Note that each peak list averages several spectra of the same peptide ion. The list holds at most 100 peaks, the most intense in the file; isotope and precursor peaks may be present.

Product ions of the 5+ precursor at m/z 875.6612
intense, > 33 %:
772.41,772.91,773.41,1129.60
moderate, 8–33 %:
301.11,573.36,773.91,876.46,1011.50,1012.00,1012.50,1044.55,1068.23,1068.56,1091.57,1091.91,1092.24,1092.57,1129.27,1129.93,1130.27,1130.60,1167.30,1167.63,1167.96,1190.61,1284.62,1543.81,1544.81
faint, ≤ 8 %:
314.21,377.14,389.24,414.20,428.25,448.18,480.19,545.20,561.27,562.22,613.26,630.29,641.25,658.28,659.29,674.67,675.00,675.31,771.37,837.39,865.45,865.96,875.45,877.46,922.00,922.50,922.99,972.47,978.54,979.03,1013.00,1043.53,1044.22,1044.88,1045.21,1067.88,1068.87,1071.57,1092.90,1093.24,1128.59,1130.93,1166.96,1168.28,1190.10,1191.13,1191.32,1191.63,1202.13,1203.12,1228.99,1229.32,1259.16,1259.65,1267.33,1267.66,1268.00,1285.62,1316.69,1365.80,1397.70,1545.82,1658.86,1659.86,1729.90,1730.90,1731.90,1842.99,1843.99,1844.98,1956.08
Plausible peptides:
1) TVINFDN[+0.9840]AIIAAGSRPIQLPFIPHEDPRIWDSTDALELK (confidence 90%)
Mods: deamidation on N7; Calculated mass: 4373.2696 Da; Bonds covered: 13 of 38; Source protein: Dihydrolipoyl dehydrogenase (lpdA, P0A9P0); Position in protein: 134-172; Protein's organism: Escherichia coli
Fragment ions:
389.24 y(3)
573.36 y(5)
1543.81 y(13)
772.41 y(13) 2+
1011.50 y(17) 2+
674.67 y(17) 3+
1190.10 y(20) 2+
1044.22 y(27) 3+
1067.88 y(28) 3+
1091.57 y(29) 3+
1129.27 y(30) 3+
1842.99 y(33) 2+
1228.99 y(33) 3+
314.21 b(3)
428.25 b(4)
1128.59 b(30) 3+
972.47 b(9)-NH3
377.14 internal-NFD
675.00 y(17) 3+ iso1
772.91 y(13) 2+ iso1
773.41 y(13) 2+ iso2
773.91 y(13) 2+ iso3
1012.00 y(17) 2+ iso1
1012.50 y(17) 2+ iso2
1013.00 y(17) 2+ iso3
1044.55 y(27) 3+ iso1
1044.88 y(27) 3+ iso2
1045.21 y(27) 3+ iso3
1068.23 y(28) 3+ iso1
1068.56 y(28) 3+ iso2
1091.91 y(29) 3+ iso1
1092.24 y(29) 3+ iso2
1092.57 y(29) 3+ iso3
1129.60 y(30) 3+ iso1
1129.93 y(30) 3+ iso2
1130.27 y(30) 3+ iso3
1190.61 y(20) 2+ iso1
1229.32 y(33) 3+ iso1
1544.81 y(13) iso1
1545.82 y(13) iso2

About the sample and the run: Organism: Escherichia coli. Fragmentation technique: HCD.